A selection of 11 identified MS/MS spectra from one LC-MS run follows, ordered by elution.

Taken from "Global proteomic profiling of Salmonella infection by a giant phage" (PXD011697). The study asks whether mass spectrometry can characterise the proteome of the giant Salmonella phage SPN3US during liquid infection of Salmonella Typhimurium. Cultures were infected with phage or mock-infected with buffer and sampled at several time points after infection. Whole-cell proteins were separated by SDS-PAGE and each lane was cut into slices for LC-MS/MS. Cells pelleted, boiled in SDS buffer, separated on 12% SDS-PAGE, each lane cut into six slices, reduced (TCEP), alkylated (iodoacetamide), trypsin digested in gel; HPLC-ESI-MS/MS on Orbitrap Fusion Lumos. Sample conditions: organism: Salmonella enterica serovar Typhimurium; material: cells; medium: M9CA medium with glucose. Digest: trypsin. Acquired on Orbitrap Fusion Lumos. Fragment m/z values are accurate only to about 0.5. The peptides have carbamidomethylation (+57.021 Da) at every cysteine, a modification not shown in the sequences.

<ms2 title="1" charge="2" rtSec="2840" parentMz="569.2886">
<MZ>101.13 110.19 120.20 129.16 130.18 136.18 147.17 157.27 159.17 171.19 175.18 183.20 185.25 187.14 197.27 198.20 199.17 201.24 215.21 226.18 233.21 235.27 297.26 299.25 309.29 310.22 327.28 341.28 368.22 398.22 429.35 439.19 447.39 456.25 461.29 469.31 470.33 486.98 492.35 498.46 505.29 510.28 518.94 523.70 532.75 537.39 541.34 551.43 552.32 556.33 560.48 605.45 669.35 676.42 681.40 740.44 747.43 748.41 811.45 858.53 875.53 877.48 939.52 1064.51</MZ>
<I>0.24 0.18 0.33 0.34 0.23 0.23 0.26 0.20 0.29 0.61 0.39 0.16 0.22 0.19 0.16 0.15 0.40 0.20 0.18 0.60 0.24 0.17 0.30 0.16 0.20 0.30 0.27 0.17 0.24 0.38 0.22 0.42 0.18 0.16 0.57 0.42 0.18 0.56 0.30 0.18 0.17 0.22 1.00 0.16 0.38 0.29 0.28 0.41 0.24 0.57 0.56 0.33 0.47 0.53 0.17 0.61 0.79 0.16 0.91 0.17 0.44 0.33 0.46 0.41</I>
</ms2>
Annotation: y1 175.18, y4 556.33, y5 669.35, y6 740.44, y7 811.45, y8 939.52, y9^2 518.94, b2 199.17, b3 327.28, b4 398.22, b3-H2O 309.29, b3-NH3 310.22, a2 171.19, a3 299.25, y3 or b5 469.31, p-H2O^2 560.48, immonium F 120.20
Proposed peptide: TPQAALSFM[Oxidation]R
Probability correct: 0.99

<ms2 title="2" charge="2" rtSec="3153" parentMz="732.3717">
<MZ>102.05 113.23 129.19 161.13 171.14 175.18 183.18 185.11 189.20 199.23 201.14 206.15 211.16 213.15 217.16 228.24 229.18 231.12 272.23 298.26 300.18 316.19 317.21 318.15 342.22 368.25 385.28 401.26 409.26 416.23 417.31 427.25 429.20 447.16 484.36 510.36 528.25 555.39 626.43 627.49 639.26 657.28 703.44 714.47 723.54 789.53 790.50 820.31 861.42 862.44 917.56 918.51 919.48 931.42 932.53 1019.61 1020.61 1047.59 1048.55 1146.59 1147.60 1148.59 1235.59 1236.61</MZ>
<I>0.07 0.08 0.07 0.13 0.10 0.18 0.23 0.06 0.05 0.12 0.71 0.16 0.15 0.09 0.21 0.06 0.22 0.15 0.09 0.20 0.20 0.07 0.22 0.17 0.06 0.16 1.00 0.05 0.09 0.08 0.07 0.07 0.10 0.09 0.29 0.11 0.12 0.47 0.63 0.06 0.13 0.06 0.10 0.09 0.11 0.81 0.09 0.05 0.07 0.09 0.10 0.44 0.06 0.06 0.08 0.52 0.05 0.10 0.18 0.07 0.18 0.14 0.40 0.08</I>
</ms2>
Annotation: y1 175.18, y3 385.28, y4 484.36, y5 555.39, y6 626.43, y7 789.53, y8 918.51, y9 1019.61, y9^2 510.36, y10 1148.59, y11 1235.59, b2 229.18, b3 316.19, y3-NH3 368.25, b2-H2O 211.16, b3-H2O 298.26, b4-H2O 427.25, b5-H2O 528.25, b6-H2O 657.28, b7-H2O 820.31, a1 102.05, a2 201.14, p-H2O^2 723.54, y6 M+1 627.49, y7 M+1 790.50, y8 M+1 919.48, y9 M+1 1020.61, y11 M+1 1236.61
Proposed peptide: EVSETEYAAVPIR
Probability correct: 0.99

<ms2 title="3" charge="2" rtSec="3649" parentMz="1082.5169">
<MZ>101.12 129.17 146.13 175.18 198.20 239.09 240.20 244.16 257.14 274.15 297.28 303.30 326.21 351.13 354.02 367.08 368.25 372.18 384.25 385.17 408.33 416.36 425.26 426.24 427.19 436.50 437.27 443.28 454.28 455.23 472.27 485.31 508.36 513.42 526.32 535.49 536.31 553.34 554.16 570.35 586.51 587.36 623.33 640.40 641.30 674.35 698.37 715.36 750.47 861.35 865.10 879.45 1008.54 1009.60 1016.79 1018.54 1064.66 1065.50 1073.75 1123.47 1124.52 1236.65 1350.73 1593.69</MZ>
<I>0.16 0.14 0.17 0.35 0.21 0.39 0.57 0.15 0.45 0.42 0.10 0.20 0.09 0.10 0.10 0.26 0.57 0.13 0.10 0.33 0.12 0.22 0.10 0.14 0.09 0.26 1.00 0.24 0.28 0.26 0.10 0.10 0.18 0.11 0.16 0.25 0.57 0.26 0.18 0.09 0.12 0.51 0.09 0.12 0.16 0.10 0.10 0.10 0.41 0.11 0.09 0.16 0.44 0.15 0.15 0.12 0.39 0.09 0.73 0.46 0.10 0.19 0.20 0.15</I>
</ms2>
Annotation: y1 175.18, y2 303.30, y3 416.36, y5 587.36, y6 750.47, y7 879.45, y8 1008.54, y9 1123.47, y10 1236.65, y11 1350.73, y14 1593.69, y18^2 1018.54, b2 257.14, b3 385.17, b4 472.27, b7 715.36, y4-NH3 513.42, y5-NH3 570.35, b2-H2O 239.09, b2-NH3 240.20, b3-NH3 368.25, b4-H2O 454.28, b5-H2O 553.34, b6-H2O 640.40, b6-NH3 641.30, b7-NH3 698.37, a1 101.12, p-H2O^2 1073.75, y8 M+1 1009.60, y9 M+1 1124.52
Proposed peptide: QQQSVSGVNLDEEYGNLQR
Probability correct: 0.99

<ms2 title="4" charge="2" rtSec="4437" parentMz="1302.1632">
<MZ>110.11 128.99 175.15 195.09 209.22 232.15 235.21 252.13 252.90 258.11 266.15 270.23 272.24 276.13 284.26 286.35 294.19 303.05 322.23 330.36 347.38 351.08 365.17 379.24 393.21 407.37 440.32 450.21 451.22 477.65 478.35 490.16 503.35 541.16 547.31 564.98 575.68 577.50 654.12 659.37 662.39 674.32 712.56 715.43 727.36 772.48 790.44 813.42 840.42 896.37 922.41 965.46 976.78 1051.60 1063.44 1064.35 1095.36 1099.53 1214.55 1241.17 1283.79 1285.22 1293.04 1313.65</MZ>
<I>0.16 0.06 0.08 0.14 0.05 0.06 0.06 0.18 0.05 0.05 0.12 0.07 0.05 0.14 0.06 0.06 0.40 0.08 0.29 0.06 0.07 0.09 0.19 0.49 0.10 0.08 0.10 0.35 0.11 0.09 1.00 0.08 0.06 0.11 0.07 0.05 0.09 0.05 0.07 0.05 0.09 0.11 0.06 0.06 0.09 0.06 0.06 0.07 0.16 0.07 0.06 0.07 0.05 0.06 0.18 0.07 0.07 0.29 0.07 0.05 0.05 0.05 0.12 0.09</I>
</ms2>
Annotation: y1 175.15, y2 232.15, y3 303.05, y5 503.35, y7 727.36, y8 840.42, y11 1099.53, y12 1214.55, y13 1313.65, y19^2 965.46, y21^2 1063.44, b3 322.23, b4 379.24, b5 478.35, b7 674.32, a3 294.19, a5 450.21, a6 547.31, p-H2O^2 1293.04, immonium H 110.11
Proposed peptide: IAHGVPVGGELEMVDGTTLSHSLAGR
Probability correct: 0.99

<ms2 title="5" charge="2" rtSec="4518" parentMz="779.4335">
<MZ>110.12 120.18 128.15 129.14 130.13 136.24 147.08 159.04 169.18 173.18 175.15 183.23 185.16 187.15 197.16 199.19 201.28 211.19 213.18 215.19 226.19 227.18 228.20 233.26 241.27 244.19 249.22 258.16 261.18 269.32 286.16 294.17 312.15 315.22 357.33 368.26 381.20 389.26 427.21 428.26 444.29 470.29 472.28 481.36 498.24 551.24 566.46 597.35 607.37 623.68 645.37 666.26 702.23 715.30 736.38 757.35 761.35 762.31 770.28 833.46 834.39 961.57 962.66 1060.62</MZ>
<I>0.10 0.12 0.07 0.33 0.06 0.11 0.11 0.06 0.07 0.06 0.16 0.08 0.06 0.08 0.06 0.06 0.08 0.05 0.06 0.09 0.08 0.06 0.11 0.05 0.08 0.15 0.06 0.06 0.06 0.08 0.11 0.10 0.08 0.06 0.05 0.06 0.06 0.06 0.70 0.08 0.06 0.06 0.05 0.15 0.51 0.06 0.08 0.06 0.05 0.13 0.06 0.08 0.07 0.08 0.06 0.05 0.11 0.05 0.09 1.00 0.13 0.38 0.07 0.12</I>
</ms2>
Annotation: y1 175.15, y3 389.26, y6 736.38, y7 833.46, y8 961.57, y9 1060.62, y10^2 566.46, b2 213.18, b3 312.15, b4 427.21, b5 498.24, b6 597.35, b3-H2O 294.17, a2 185.16, a5 470.29, y8^2 or b5-NH3 481.36, p-H2O^2 770.28, immonium F 120.18, b4 M+1 428.26, y7 M+1 834.39, y8 M+1 962.66
Proposed peptide: [Gln->pyro-Glu]-QTVDAVKPLSFTLR
Probability correct: 0.99

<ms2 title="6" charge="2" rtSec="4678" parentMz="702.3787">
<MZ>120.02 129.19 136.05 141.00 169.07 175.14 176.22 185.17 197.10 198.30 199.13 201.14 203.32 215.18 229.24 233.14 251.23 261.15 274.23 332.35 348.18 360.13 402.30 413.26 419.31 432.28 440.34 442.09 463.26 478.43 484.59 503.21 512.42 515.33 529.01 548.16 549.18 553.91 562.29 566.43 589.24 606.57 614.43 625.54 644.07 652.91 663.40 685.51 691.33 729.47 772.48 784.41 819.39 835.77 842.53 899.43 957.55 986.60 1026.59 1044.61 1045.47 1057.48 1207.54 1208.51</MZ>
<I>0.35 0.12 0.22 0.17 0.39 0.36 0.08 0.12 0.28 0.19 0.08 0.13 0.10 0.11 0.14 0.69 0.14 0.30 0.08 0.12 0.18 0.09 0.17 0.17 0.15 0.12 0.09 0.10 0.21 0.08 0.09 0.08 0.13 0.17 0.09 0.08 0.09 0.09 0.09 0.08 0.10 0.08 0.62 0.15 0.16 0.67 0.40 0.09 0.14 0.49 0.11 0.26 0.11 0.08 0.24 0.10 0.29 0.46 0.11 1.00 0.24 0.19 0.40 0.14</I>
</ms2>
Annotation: y1 175.14, y3 402.30, y4 515.33, y5 614.43, y6 729.47, y7 842.53, y8 957.55, y9 1044.61, y10 1207.54, y11^2 652.91, b2 197.10, b3 360.13, b5 562.29, y9-H2O 1026.59, a2 169.07, a3 332.35, a4 419.31, immonium Y 136.05, y9 M+1 1045.47, y10 M+1 1208.51
Proposed peptide: VPYSDLDVLNLR
Probability correct: 0.99

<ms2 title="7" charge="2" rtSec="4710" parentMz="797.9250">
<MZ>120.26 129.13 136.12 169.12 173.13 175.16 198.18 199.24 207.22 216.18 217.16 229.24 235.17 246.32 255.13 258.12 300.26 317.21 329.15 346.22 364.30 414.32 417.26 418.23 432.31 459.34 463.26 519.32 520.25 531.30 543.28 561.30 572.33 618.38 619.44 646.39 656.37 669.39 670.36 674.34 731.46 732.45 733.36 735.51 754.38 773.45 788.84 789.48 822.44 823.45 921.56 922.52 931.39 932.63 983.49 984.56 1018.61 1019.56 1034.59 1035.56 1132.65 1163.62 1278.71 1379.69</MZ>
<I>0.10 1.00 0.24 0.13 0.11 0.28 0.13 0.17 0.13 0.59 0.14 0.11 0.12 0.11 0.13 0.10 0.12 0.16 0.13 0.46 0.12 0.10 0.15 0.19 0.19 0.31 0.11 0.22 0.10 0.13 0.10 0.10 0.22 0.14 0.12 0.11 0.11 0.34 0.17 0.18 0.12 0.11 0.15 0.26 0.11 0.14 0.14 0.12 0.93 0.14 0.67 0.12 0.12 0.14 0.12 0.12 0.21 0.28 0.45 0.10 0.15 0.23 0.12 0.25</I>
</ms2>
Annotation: y1 175.16, y3 346.22, y4 459.34, y5 572.33, y6 735.51, y7 822.44, y8 921.56, y9 1034.59, y10 1163.62, y11 1278.71, y12 1379.69, y13^2 754.38, b2 216.18, b3 317.21, b4 432.31, b5 561.30, b6 674.34, b7 773.45, y3-NH3 329.15, b2-H2O 198.18, b3-NH3 300.26, b4-H2O 414.32, b5-H2O 543.28, b6-H2O 656.37, a6 646.39, p-H2O^2 788.84, immonium Y 136.12, y7 M+1 823.45, y8 M+1 922.52, y9 M+1 1035.56
Proposed peptide: SKTDELVSYLIGNR
Probability correct: 0.99

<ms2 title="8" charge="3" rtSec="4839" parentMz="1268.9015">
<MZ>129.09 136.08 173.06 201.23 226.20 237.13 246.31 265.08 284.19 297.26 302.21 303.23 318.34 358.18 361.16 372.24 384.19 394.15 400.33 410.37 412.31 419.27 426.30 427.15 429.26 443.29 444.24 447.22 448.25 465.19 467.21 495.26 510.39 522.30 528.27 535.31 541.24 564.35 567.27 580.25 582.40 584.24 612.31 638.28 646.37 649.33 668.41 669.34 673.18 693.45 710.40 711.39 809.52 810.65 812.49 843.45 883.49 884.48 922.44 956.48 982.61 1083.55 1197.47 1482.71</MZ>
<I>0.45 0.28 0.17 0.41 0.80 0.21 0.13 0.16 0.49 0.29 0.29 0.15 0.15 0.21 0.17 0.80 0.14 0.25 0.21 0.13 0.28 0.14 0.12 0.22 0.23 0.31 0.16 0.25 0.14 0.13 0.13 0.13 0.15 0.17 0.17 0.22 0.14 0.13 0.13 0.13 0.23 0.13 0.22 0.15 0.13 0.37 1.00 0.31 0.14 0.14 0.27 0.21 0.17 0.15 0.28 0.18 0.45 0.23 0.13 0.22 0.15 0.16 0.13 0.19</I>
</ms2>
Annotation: y3 372.24, y4 443.29, y6 668.41, y8 884.48, y11^2 646.37, y14^2 812.49, b2 201.23, b3 302.21, b4 465.19, b5 612.31, y1-H2O 129.09, y4-NH3 426.30, b3-H2O 284.19, b4-H2O 447.22, b6-H2O 693.45, a2 173.06, immonium Y 136.08, y6 M+1 669.34
Proposed peptide: AETYFVALDDTGHVINSGYQTCAEYDTDPQAPKQ
Probability correct: 0.90

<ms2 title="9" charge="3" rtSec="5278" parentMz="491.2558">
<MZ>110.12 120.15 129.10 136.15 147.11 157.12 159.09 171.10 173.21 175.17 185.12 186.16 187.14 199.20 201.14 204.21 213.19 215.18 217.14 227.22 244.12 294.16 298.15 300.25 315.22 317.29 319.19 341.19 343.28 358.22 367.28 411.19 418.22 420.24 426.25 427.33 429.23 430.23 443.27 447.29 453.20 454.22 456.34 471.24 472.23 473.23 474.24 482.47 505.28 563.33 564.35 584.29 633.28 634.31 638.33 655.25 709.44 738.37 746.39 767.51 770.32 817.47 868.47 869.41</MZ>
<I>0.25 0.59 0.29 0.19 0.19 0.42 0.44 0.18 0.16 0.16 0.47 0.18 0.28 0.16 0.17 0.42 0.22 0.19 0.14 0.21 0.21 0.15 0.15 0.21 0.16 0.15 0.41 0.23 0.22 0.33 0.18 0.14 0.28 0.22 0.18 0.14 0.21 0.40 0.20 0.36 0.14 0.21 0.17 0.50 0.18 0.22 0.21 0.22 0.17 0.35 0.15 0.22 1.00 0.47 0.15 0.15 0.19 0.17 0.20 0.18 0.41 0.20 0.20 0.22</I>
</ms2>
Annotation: y1 147.11, y2 204.21, y3 319.19, y4 447.29, y5 633.28, y5^2 317.29, y6 746.39, y7 817.47, b2 244.12, b3 358.22, b4 471.24, b5 584.29, b8^2 420.24, y1-H2O 129.10, y2-NH3 187.14, y4-H2O 429.23, y4-NH3 430.23, b4-H2O 453.20, b4-NH3 454.22, a4 443.27, immonium W 159.09, b4 M+1 472.23, y5 M+1 634.31
Proposed peptide: QDNLLAAIWQDGK
Probability correct: 0.99

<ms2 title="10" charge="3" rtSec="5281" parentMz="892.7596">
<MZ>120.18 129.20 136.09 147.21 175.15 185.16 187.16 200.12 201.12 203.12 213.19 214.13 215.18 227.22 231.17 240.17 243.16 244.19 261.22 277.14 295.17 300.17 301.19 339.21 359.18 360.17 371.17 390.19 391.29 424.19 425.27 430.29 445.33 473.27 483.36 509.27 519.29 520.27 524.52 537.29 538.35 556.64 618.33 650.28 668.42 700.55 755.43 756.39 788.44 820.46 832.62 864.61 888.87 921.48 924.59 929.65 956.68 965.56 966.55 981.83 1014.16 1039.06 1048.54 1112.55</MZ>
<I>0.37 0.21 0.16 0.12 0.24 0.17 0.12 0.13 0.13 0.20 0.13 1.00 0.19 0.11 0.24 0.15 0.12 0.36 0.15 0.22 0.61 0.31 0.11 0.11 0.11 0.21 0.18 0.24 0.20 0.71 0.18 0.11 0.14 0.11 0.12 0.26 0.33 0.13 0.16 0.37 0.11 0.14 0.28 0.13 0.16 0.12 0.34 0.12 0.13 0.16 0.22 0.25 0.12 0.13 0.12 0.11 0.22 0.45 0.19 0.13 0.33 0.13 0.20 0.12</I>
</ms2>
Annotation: y1 175.15, y4 519.29, y5 618.33, y6 755.43, y8 965.56, y8^2 483.36, y9 1112.55, y12^2 700.55, y15^2 864.61, y17^2 956.68, y18^2 1014.16, b2 295.17, b3 424.19, b4 537.29, b2-H2O 277.14, a4 509.27, b5 or y11^2 650.28, immonium F 120.18, b3 M+1 425.27, y4 M+1 520.27, b4 M+1 538.35, y6 M+1 756.39, y8 M+1 966.55
Proposed peptide: FM[Oxidation]ELIDALAQETADM[Oxidation]PLHVQTDR
Probability correct: 0.99

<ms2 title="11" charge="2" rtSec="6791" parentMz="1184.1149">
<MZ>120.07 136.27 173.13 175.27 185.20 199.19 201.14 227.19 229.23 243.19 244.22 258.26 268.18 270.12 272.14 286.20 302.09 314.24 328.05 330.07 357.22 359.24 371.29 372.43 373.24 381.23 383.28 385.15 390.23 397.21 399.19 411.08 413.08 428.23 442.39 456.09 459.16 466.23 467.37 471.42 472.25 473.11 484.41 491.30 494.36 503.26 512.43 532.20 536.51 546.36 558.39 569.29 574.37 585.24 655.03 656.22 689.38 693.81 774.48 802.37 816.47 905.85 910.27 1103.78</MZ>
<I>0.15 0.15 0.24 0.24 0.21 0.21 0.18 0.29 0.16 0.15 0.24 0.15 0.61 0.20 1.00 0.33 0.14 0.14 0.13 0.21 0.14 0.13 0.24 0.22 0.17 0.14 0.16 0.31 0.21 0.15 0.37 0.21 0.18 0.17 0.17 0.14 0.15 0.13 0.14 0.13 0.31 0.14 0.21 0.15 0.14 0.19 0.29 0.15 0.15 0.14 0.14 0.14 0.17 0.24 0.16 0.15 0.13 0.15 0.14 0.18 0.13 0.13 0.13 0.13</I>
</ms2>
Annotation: y1 175.27, y2 272.14, y3 385.15, y4 472.25, y5 585.24, b2 173.13, b3 286.20, b4 399.19, b5 512.43, b3-H2O 268.18, b4-H2O 381.23, b5-H2O 494.36, a3 258.26, a4 371.29, a5 484.41, immonium F 120.07
Proposed peptide: ATLLLLGM[Oxidation]GLDEFSM[Oxidation]SAISIPR
Probability correct: 0.90